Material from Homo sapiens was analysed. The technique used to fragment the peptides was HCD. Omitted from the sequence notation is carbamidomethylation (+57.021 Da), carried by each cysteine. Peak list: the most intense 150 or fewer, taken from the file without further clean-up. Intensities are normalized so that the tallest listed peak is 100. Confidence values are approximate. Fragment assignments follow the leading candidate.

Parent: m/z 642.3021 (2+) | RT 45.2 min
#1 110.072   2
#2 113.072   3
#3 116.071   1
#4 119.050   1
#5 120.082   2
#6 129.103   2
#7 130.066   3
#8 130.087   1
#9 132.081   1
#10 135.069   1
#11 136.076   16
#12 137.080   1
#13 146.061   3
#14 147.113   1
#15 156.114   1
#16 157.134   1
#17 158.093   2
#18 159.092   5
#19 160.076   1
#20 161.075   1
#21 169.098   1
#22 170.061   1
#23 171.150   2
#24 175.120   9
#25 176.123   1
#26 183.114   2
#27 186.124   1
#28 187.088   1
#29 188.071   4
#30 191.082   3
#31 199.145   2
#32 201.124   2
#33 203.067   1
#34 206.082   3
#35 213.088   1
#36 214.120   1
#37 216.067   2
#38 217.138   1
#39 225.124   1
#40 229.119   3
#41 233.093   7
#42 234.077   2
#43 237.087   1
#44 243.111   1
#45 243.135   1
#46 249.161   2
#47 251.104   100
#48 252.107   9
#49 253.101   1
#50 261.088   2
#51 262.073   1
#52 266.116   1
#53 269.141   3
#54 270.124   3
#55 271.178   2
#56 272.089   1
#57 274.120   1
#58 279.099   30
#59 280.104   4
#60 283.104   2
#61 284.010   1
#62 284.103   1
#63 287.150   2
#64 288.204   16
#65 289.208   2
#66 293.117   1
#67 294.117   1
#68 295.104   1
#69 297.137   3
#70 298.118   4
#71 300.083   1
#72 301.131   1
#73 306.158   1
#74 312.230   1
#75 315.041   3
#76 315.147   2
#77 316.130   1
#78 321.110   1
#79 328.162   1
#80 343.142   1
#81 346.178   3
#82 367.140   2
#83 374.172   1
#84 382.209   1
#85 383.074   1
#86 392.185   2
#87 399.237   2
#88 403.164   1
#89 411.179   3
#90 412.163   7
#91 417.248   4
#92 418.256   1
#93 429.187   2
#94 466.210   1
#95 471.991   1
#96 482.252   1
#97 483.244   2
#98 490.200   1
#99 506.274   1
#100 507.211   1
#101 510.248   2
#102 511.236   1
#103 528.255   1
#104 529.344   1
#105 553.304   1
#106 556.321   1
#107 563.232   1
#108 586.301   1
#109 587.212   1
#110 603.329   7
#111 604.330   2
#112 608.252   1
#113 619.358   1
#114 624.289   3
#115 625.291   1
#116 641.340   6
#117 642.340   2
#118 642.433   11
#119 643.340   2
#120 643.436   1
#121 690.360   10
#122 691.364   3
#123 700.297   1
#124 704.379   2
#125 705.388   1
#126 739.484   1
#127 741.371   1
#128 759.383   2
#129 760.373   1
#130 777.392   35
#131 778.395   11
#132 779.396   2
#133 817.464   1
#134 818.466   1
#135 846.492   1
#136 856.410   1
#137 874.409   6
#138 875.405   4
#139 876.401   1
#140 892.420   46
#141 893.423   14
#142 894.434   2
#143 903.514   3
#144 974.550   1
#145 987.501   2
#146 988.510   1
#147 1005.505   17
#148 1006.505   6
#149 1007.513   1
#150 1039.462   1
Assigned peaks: y_1 +R = 175.120, y_2 +L = 288.204, y_3 +E = 417.248, y_4 +W = 603.329, y_5 +S = 690.360, y_6 +S = 777.392, y_7 +D = 892.420, y_8 +I = 1005.505, b_2 +DY = 279.099, b_3 +I = 392.185, b_4 +D = 507.211, y_1-NH3 = 158.093, y_2-NH3 = 271.178, y_3-H2O = 399.237, y_4-NH3 = 586.301, y_6-H2O = 759.383, y_6-NH3 = 760.373, y_7-H2O = 874.409, y_8-H2O = 987.501, b_2-H2O = 261.088, b_3-H2O = 374.172, a_2 = 251.104, ID-CO internal = 201.124, DS internal = 203.067, EL-H2O internal = 225.124, ID internal = 229.119, EL internal = 243.135, SW internal = 274.120, WE-H2O internal = 298.118, WE internal = 316.130, SWE internal = 403.164, imm. Y = 136.076, imm. W = 159.092, imm. Y M+1 = 137.080, y_1 M+1 = 176.123, a_2 M+1 = 252.107, b_2 M+1 = 280.104, y_2 M+1 = 289.208, y_4 M+1 = 604.330, y_5 M+1 = 691.364, y_6 M+1 = 778.395, y_6 M+2 = 779.396, y_7-H2O M+1 = 875.405, y_7-H2O M+2 = 876.401, y_7 M+1 = 893.423, y_7 M+2 = 894.434, y_8-H2O M+1 = 988.510, y_8 M+1 = 1006.505, y_8 M+2 = 1007.513
Call: DYIDSSWELR (very strong)
PTMs: none | Elemental formula: C57H82N14O20 | Theoretical neutral mass: 1282.5830 Da | Cleavages seen: 8 of 9 | Organism: Homo sapiens | Precursor neutral mass: 1282.590 Da | Residues the ladder does not order: D1-Y2